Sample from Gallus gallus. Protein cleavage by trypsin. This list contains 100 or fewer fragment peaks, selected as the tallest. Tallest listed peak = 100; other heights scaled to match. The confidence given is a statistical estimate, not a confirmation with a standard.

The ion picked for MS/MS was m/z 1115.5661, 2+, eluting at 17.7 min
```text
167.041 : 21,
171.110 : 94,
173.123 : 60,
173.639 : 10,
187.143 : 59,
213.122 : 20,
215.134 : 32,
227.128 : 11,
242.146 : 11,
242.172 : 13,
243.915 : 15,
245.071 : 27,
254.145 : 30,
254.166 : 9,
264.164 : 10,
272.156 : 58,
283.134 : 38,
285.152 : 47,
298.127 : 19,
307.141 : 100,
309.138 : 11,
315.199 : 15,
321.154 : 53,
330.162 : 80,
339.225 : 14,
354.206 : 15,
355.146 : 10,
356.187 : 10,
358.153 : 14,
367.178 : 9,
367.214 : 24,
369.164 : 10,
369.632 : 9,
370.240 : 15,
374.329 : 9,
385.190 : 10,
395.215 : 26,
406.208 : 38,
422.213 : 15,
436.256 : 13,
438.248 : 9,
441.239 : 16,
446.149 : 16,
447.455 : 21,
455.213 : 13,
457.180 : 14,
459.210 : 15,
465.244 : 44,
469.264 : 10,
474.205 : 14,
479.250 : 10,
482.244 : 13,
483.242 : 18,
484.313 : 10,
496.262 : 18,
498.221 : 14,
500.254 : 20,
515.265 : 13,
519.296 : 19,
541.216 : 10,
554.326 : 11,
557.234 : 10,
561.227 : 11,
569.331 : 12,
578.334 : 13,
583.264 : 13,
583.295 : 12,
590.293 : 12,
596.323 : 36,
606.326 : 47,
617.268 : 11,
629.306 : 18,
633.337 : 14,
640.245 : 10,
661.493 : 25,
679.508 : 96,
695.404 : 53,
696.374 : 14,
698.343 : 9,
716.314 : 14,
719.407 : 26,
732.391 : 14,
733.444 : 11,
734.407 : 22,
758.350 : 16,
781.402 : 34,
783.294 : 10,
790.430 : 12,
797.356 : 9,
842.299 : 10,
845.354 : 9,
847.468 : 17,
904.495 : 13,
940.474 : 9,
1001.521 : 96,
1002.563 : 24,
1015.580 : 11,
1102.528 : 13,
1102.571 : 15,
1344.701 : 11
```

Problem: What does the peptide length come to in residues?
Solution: It contains 23 residues.

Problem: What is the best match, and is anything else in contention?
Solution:
#1 AVTLDESGGGLQTPGGALSLVC[Carbamidomethyl]K 0.99

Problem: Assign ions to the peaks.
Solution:
y2 307.141
y3 406.208
y4 519.296
y5 606.326
y6 719.407
y7 790.430
y8 847.468
y9 904.495
y10 1001.521
y11 1102.571
b2 171.110
b3 272.156
b5 500.254
b6 629.306
b7 716.314
b3-H2O 254.145
b5-H2O 482.244
b7-H2O 698.343
GAL internal 242.146
PGGA internal 283.134
GGGL internal 285.152
TLD internal 330.162
GGLQ internal 356.187
LDE internal 358.153
TLDE internal 459.210

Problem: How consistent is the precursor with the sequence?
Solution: The calculated m/z comes out at 1115.5728, for an error of -6.0 ppm.

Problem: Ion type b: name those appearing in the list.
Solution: b2, b3, b5, b6 and b7.

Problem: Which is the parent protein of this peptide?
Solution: Ig-like domain-containing protein (A0A8V0XE96), residues 34 to 56; number of other genes with the same peptide: 7.